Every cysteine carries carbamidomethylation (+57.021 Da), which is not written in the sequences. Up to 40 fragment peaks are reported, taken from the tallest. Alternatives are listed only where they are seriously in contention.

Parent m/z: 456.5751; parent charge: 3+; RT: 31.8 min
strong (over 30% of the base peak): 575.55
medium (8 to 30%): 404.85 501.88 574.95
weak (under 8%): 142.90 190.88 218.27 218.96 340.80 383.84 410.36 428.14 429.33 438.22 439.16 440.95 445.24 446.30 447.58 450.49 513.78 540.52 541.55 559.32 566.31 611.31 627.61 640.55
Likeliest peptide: SMFLM[Oxidation]LAPKADK
Match probability: 90%
Not ruled out: none close
Mods: oxidation on M5; Molecular formula: C61H102N14O17S2; Matched intensity: 62%; Backbone bonds with an ion: 2 of 11; Order taken from the database: S1-M2, L4-K12
Ion assignments:
* 218.96 = b2
* 501.88 = y9^2
* 575.55 = y10^2

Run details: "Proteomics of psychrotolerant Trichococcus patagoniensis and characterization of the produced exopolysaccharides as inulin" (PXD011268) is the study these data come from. Derived from Trichococcus patagoniensis. The sample: strain: DSM 18806T; material: cells; treatment: growth at 0 °C; extract: French press lysate, in-gel tryptic digest; fraction: gel slice d. Protease for the digest: trypsin. The fragmentation method was CID, and the measurements were made on LTQ Orbitrap. Low-resolution MS/MS; allow 0.5 m/z on fragment masses.